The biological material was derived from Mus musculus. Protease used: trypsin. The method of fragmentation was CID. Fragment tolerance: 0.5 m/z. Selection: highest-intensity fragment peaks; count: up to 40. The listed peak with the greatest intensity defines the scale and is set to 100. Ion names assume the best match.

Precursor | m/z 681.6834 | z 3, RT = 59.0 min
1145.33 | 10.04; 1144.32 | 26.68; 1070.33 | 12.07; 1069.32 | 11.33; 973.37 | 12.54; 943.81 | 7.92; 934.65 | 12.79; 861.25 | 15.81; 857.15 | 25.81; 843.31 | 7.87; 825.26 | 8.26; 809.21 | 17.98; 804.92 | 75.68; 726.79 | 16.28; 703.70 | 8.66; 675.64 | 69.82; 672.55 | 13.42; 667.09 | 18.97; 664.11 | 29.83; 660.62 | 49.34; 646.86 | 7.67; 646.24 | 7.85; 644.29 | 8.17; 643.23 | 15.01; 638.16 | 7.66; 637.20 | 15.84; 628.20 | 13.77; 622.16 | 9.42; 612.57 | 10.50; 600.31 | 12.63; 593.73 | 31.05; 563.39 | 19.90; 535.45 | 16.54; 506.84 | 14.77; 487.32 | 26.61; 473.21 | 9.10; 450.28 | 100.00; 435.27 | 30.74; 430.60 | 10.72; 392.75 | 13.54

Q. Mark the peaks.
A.
y3 +LFR 435.27
y5 +SD 637.20
y7 +GY 857.15
y10 +GTE 1144.32
b5++ 392.75
b6++ +D 450.28
b9++ +GTE 593.73
b10++ +G 622.16
b11++ +Y 703.70
b13++ +SD 804.92
b14++ +L 861.25
b15++ +F 934.65
parent-H2O+++ 675.64
y5 iso1 638.16
y10 iso1 1145.33

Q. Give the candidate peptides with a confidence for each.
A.
1. (+229.16)-RVIGEDGTEGYSDLFR (prob. 0.99)